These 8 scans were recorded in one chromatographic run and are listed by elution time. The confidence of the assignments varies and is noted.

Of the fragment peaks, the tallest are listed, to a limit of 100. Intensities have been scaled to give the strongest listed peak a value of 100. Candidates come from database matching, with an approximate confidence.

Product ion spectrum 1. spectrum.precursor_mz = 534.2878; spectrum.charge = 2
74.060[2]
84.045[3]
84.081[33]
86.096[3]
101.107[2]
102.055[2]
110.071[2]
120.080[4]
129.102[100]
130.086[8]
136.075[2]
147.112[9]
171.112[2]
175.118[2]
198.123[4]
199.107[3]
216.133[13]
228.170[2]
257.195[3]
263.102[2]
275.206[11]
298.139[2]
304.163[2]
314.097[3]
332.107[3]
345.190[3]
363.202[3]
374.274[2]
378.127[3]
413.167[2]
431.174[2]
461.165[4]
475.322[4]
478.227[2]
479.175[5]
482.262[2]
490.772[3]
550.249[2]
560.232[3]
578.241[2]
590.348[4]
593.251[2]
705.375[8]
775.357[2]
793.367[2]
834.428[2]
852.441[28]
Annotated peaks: 129.102 -> y1-H2O, 84.081 -> imm K-NH3, 852.441 -> y7, 216.133 -> b2, 147.112 -> y1, 705.375 -> y6, 130.086 -> y1-NH3, 120.080 -> imm F, 198.123 -> b2-H2O, 363.202 -> b3, 345.190 -> b3-H2O, 199.107 -> b2-NH3, 86.096 -> imm L/I, 490.772 -> y8++, 84.045 -> imm E-H2O, 834.428 -> y7-H2O, 482.262 -> y8-NH3++, 102.055 -> imm E, 101.107 -> imm K, 74.060 -> imm T
Candidates:
1. SKFSLEQTK: moderate, 80%

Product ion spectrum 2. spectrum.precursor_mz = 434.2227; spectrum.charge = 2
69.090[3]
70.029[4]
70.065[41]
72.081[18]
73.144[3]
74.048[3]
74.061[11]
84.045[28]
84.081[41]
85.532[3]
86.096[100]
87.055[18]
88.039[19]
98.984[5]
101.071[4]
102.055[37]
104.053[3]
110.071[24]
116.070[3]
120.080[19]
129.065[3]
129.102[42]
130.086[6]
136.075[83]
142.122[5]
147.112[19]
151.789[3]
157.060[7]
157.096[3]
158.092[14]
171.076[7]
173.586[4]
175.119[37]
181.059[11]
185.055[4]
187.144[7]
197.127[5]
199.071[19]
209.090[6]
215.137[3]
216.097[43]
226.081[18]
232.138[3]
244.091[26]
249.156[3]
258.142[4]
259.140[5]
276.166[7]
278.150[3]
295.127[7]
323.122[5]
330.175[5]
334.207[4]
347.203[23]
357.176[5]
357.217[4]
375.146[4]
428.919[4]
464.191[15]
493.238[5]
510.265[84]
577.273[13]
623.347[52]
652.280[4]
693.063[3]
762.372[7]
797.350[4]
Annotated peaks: 86.096 -> imm L/I, 510.265 -> y4, 136.075 -> imm Y, 623.347 -> y5, 216.097 -> a2, 102.055 -> imm E, 175.119 -> y1, 84.045 -> imm E-H2O, 244.091 -> b2, 347.203 -> y3, 87.055 -> a1, 226.081 -> b2-H2O, 158.092 -> y1-NH3, 74.061 -> imm T, 276.166 -> y2, 357.176 -> b3, 493.238 -> y4-NH3, 330.175 -> y3-NH3, 259.140 -> y2-NH3
Candidates:
1. NEIYATR picked at isotope +1: very high, 98%
Cleavages seen: 5 of 6

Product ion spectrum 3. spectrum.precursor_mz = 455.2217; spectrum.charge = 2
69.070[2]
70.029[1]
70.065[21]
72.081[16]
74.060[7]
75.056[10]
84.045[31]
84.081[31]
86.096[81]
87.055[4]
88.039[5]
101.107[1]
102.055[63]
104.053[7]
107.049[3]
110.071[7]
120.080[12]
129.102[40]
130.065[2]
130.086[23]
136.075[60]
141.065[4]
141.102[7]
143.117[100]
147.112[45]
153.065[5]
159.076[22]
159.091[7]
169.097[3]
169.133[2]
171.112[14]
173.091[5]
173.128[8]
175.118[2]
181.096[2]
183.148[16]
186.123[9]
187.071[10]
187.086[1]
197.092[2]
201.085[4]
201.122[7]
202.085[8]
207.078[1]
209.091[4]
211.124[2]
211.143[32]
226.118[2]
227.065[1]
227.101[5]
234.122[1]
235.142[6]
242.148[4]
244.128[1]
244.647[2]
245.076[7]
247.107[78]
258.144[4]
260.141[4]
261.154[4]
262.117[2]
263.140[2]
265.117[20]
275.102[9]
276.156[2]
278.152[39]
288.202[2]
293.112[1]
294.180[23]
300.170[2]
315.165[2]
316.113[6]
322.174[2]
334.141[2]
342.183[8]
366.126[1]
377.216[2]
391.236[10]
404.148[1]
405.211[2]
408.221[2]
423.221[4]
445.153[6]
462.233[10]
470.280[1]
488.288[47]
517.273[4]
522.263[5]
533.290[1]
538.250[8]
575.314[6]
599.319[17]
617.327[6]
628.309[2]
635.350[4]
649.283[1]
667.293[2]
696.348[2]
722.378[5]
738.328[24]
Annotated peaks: 143.117 -> a2, 86.096 -> imm L/I, 102.055 -> imm E, 147.112 -> y1, 129.102 -> y1-H2O, 84.045 -> imm E-H2O, 84.081 -> imm K-NH3, 738.328 -> y6, 294.180 -> y2, 130.086 -> y1-NH3, 171.112 -> b2, 120.080 -> imm F, 538.250 -> y4, 316.113 -> int AED, 445.153 -> int AEDE, 88.039 -> imm D, 423.221 -> y3, 242.148 -> b3, 667.293 -> y5, 405.211 -> y3-H2O, 101.107 -> imm K, 649.283 -> y5-H2O
Candidates:
1. GIAEDEFK picked at isotope +1: high, 95%
Cleavages seen: 6 of 7

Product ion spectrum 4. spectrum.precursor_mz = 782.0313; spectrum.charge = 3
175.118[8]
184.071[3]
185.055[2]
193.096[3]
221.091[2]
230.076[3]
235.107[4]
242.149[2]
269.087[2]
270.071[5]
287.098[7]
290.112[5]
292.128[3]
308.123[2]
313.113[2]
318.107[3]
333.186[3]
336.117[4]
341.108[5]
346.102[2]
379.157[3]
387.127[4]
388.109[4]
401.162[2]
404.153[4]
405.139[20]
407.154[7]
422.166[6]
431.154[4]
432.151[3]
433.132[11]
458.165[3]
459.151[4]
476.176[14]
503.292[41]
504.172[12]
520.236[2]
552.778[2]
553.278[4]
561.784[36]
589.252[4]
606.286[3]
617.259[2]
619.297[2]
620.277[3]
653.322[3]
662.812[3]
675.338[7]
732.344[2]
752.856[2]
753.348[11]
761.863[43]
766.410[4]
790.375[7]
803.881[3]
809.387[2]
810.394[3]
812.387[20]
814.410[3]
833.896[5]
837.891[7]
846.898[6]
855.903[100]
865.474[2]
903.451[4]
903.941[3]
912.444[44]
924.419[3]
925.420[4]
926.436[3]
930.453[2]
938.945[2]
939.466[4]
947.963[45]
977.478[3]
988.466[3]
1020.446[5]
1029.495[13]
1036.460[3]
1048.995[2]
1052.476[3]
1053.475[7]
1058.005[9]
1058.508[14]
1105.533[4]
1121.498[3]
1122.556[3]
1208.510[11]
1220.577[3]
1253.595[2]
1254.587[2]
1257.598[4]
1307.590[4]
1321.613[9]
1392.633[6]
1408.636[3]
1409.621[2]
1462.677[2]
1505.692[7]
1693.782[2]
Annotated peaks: 855.903 -> y16++, 947.963 -> y18++, 912.444 -> y17++, 761.863 -> y14++, 503.292 -> y5, 561.784 -> y10++, 812.387 -> y15++, 1058.508 -> y20++ 13C, 1029.495 -> y19++, 504.172 -> b5-NH3, 433.132 -> b4-NH3, 753.348 -> y14-NH3++, 1058.005 -> y20++, 175.118 -> y1, 287.098 -> b3, 1505.692 -> y14-NH3, 675.338 -> y7, 407.154 -> int DQY, 846.898 -> y16-H2O++, 270.071 -> b3-NH3, 1307.590 -> y12-NH3, 336.117 -> int N(deam)GY, 1105.533 -> y10-NH3, 235.107 -> int YA, 230.076 -> b2, 803.881 -> y15-NH3++, 1408.636 -> y13-NH3, 292.128 -> int QY, 662.812 -> y12++, 814.410 -> y8-NH3, 193.096 -> int GY-CO, 977.478 -> y9-NH3, 1122.556 -> y10, 333.186 -> y3, 432.151 -> b4-H2O, 617.259 -> b6-NH3, 269.087 -> b3-H2O, 752.856 -> y14-H2O++, 619.297 -> y11++, 242.149 -> int GIA, 401.162 -> int PTSD, 221.091 -> int GY, 552.778 -> y10-H2O++, 1048.995 -> y20-H2O++, 1693.782 -> y16-NH3
Candidates:
1. NN(deam)GYAISTPTSDQYRGDGIASR: high, 95%
Cleavages seen: 14 of 21

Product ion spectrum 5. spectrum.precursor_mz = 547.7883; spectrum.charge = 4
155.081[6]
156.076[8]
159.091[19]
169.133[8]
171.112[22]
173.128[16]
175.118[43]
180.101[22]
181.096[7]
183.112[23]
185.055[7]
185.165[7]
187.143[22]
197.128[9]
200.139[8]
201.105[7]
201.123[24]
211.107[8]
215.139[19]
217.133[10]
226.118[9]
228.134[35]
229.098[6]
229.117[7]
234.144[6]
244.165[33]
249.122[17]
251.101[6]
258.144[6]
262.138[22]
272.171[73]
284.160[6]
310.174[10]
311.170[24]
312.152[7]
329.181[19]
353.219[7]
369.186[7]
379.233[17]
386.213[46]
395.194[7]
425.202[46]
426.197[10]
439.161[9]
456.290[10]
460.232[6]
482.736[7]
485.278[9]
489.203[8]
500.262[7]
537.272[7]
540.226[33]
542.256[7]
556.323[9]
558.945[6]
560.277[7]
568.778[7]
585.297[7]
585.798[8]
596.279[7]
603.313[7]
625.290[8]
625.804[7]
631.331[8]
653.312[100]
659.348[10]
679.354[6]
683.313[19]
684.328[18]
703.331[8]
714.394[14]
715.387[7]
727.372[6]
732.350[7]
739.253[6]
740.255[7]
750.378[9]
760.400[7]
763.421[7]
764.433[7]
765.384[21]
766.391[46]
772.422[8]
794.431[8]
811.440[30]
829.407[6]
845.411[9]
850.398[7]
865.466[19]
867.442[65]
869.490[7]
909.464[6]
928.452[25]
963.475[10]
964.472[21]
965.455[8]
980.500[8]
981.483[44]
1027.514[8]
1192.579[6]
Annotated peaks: 766.391 -> b7 13C, 386.213 -> y3, 175.118 -> y1, 811.440 -> y8, 928.452 -> b8, 171.112 -> b2, 262.138 -> b5++, 765.384 -> b7, 714.394 -> y7, 556.323 -> y5, 485.278 -> y4, 1027.514 -> b9, 980.500 -> y10-NH3, 369.186 -> y3-NH3, 258.144 -> b3
Candidates:
1. AVSHQLEYVYSVPSAAVPNR picked at isotope +1: very high, 99%
Cleavages seen: 12 of 19

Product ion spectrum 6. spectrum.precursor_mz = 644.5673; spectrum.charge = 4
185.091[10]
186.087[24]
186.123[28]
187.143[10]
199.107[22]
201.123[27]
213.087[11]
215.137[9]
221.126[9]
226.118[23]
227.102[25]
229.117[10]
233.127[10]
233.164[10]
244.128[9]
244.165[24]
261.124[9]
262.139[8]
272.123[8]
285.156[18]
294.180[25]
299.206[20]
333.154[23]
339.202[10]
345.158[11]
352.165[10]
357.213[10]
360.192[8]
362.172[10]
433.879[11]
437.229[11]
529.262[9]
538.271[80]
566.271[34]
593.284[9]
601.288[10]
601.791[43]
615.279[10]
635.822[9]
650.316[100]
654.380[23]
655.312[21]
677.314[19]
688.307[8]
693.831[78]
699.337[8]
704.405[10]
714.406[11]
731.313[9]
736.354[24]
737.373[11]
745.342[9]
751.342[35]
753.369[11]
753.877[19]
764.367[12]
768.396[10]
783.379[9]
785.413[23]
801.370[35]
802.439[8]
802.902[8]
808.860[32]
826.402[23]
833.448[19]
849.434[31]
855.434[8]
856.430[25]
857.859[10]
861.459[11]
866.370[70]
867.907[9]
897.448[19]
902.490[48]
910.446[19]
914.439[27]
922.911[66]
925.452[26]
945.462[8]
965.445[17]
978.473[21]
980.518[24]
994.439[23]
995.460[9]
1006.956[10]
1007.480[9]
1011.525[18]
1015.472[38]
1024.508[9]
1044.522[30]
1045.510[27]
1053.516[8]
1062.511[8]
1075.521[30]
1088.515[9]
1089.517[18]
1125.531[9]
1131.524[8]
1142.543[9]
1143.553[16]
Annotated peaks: 650.316 -> y12++, 693.831 -> y13++, 866.370 -> y16++, 922.911 -> y17++, 601.791 -> y11++, 1015.472 -> y19++, 751.342 -> y14++, 566.271 -> y10++, 808.860 -> y15++, 856.430 -> y8-NH3, 333.154 -> int GQF, 299.206 -> int IGK, 677.314 -> y19+++, 285.156 -> b3, 437.229 -> y8++, 433.879 -> y12+++, 857.859 -> y16-NH3++, 615.279 -> y5-NH3, 1006.956 -> y19-NH3++, 357.213 -> int KID, 1131.524 -> y10, 855.434 -> y8-H2O
Candidates:
1. VGQFIGKIDDDSPAEEAGLREGDR picked at isotope +1: high, 90%
Cleavages seen: 11 of 23

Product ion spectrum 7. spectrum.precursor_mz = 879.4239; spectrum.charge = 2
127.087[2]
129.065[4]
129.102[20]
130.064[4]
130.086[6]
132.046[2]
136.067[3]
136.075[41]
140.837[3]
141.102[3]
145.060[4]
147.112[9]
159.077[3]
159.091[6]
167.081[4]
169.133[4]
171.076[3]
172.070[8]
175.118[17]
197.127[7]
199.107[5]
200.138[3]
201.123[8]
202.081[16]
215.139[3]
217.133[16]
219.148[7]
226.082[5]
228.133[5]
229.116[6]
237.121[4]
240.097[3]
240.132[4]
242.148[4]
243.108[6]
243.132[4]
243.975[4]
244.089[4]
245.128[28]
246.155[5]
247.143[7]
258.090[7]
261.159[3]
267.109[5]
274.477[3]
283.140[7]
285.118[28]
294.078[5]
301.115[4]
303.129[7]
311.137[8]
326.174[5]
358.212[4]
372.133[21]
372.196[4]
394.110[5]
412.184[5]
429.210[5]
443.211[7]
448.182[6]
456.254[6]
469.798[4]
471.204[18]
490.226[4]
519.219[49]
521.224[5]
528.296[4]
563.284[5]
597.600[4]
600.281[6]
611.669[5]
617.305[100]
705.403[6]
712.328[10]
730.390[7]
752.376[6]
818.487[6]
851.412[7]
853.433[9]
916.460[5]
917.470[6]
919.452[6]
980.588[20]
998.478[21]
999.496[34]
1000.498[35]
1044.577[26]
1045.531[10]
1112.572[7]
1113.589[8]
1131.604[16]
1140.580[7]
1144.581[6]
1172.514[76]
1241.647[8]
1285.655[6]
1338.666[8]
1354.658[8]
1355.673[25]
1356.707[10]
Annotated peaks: 617.305 -> y5, 136.075 -> imm Y, 285.118 -> b3-H2O, 372.133 -> int PC(cam)N, 129.102 -> y1-H2O, 471.204 -> int PC(cam)NV, 202.081 -> b2, 712.328 -> b6, 147.112 -> y1, 303.129 -> b3, 730.390 -> y6, 1144.581 -> y9, 600.281 -> y5-NH3, 130.086 -> y1-NH3, 917.470 -> y7 13C, 448.182 -> b4-H2O, 159.091 -> imm W, 916.460 -> y7, 412.184 -> int TYF, 429.210 -> int EWI
Candidates:
1. NSTYFVEWIPC(cam)NVK picked at isotope +1: very high, 99%
Cleavages seen: 8 of 13

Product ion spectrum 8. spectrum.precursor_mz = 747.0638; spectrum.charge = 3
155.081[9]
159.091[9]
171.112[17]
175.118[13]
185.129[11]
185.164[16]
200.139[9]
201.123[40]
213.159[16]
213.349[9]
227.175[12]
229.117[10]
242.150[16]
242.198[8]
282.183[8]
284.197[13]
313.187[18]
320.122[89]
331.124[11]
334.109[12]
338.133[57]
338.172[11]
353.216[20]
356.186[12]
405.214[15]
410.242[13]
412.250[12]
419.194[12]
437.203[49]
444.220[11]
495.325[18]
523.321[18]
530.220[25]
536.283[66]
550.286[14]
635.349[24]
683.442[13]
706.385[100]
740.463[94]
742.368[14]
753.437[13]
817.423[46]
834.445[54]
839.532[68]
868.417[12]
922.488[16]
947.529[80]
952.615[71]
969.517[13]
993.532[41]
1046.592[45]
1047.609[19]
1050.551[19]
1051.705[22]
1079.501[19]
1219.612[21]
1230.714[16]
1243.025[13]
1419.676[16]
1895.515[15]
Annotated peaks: 706.385 -> y6, 320.122 -> b3-H2O, 947.529 -> y8, 536.283 -> y4, 338.133 -> b3, 834.445 -> y7, 437.203 -> b4, 817.423 -> y7-NH3, 1046.592 -> y9, 201.123 -> int LS, 635.349 -> y5, 1079.501 -> b10, 313.187 -> int QAI, 171.112 -> int AV, 185.164 -> int VL-CO, 213.159 -> int VL, 1230.714 -> y11, 242.150 -> int LQ, 405.214 -> y3-NH3, 550.286 -> b5, 284.197 -> int AIV, 419.194 -> b4-H2O, 185.129 -> int AI, 331.124 -> int SDQ
Candidates:
1. SSYVLSDQQAIVLQAVNQFK picked at isotope +1: very high, 99%
Cleavages seen: 11 of 19

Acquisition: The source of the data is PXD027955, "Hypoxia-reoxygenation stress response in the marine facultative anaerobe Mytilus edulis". The sample was obtained from Mytilus edulis. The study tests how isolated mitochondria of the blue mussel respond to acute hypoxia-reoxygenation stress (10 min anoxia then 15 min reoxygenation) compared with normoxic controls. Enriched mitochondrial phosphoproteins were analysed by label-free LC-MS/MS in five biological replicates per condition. Sample conditions: material: digestive gland mitochondria; extract: phosphoprotein enrichment; treatment: normoxic control. Proteins were cut into peptides with trypsin. The mass spectrometer used for acquisition was Q Exactive.